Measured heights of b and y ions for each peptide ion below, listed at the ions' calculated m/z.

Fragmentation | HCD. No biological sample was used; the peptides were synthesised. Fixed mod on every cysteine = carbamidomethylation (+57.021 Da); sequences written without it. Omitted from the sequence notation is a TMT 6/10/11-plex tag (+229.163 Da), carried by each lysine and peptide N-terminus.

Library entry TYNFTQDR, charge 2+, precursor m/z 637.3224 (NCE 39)
Peak: 175.119 / 100 = y1
Peak: 608.324 / 44 = b3
Peak: 331.218 / 25 = b1
Peak: 755.393 / 20 = b4
Peak: 1099.526 / 19 = b7
Peak: 494.281 / 18 = b2
Peak: 943.427 / 14 = y7
Peak: 856.440 / 11 = b5
Peak: 780.363 / 8 = y6
Peak: 666.321 / 7 = y5
Peak: 290.146 / 6 = y2
Peak: 519.252 / 6 = y4
Peak: 418.204 / 5 = y3
Peak: 984.499 / 4 = b6

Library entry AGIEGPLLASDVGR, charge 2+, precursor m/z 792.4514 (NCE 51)
Peak: 358.229 / 100 = b2
Peak: 175.119 / 89 = y1
Peak: 331.209 / 89 = y3
Peak: 301.207 / 79 = b1
Peak: 657.377 / 78 = b5
Peak: 471.313 / 43 = b3
Peak: 600.355 / 36 = b4
Peak: 232.140 / 21 = y2
Peak: 867.514 / 9 = b7
Peak: 754.430 / 7 = b6
Peak: 446.236 / 5 = y4
Peak: 604.305 / 4 = y6
Peak: 533.268 / 3 = y5
Peak: 984.547 / 3 = y10
Peak: 717.389 / 2 = y7

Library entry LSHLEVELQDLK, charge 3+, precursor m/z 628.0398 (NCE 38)
Peak: 405.240 / 100 = b5++
Peak: 567.345 / 36 = b3
Peak: 519.295 / 32 = b7++
Peak: 489.360 / 31 = y2
Peak: 454.774 / 30 = b6++
Peak: 284.176 / 27 = b3++
Peak: 376.276 / 27 = y1
Peak: 604.387 / 27 = y3
Peak: 340.718 / 21 = b4++
Peak: 732.445 / 17 = y4
Peak: 809.472 / 10 = b5
Peak: 845.529 / 8 = y5
Peak: 430.286 / 7 = b2
Peak: 680.429 / 7 = b4
Peak: 974.572 / 4 = y6
Peak: 1037.583 / 4 = b7
Peak: 343.254 / 3 = b1
Peak: 575.837 / 3 = b8++
Peak: 908.540 / 3 = b6
Peak: 697.380 / 1 = b10++
Peak: 1073.640 / 1 = y7

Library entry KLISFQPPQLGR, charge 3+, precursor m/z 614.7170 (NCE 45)
Peak: 667.389 / 100 = y6
Peak: 450.818 / 88 = b4++
Peak: 350.760 / 78 = b2++
Peak: 294.218 / 77 = b1++
Peak: 570.336 / 60 = y5
Peak: 407.302 / 59 = b3++
Peak: 175.119 / 51 = y1
Peak: 588.381 / 42 = b6++
Peak: 587.428 / 39 = b1
Peak: 524.352 / 33 = b5++
Peak: 1029.548 / 29 = y9
Peak: 700.512 / 22 = b2
Peak: 345.224 / 16 = y3
Peak: 813.596 / 16 = b3
Peak: 900.628 / 16 = b4
Peak: 232.140 / 14 = y2
Peak: 1255.716 / 12 = y11
Peak: 285.672 / 11 = y5++
Peak: 942.516 / 11 = y8
Peak: 1142.632 / 11 = y10
Peak: 795.447 / 8 = y7
Peak: 334.198 / 6 = y6++
Peak: 1047.697 / 6 = b5
Peak: 1175.755 / 5 = b6
Peak: 685.434 / 2 = b8++
Peak: 834.516 / 2 = b11++